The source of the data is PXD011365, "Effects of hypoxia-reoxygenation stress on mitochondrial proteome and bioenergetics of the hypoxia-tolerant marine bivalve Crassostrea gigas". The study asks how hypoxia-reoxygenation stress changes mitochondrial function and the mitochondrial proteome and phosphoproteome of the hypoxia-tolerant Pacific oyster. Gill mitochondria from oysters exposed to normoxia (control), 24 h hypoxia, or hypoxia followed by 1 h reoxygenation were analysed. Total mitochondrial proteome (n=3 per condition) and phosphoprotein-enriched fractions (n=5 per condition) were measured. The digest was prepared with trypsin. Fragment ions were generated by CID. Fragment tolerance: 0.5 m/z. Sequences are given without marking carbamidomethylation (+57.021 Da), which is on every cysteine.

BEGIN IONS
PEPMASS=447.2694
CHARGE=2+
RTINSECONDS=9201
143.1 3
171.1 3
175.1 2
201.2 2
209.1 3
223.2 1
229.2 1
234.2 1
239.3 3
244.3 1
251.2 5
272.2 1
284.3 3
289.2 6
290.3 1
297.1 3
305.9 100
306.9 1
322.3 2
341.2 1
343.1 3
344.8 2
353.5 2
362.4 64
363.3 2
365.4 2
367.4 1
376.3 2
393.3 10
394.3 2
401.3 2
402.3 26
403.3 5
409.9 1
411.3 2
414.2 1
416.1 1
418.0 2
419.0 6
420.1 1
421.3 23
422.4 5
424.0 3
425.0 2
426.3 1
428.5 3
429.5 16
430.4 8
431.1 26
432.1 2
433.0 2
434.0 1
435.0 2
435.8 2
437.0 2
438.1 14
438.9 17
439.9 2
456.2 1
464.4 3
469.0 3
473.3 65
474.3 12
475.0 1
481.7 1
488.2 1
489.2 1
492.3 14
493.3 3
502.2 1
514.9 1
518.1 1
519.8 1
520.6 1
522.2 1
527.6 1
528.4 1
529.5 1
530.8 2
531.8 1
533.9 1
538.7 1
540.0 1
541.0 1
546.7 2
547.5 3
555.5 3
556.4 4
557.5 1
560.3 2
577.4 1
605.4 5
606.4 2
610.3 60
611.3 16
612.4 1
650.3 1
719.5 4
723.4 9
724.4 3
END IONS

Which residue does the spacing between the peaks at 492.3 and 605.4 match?
The residue mass of leucine or isoleucine (L/I) is 113.1, which matches the gap of 113.1.

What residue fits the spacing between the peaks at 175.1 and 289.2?
The difference is 114.1, which corresponds to asparagine (N), residue mass 114.0.

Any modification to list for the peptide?
None.

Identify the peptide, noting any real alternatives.
GLIHAINR
Confidence: 99%

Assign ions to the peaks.
* 143.1 = a2
* 171.1 = b2
* 175.1 = y1
* 284.3 = b3
* 289.2 = y2
* 305.9 = y5 2+
* 362.4 = y6 2+
* 402.3 = y3
* 421.3 = b4
* 422.4 = b4 iso1
* 438.1 = prec-H2O 2+
* 473.3 = y4
* 492.3 = b5
* 493.3 = b5 iso1
* 605.4 = b6
* 606.4 = b6 iso1
* 610.3 = y5
* 611.3 = y5 iso1
* 719.5 = b7
* 723.4 = y6
* 724.4 = y6 iso1

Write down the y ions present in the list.
y1, y2, y3, y4, y5 and y6.

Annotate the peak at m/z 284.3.
Ion: b3. m/z: 284.3. Corresponds to the first 3 residues (GLI), charge 1+.

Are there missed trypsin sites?
Missed sites: 0.

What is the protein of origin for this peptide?
Uncharacterized protein (A0A8W8M9W7), residues 224 to 231; the same sequence is also encoded elsewhere (other genes: 1).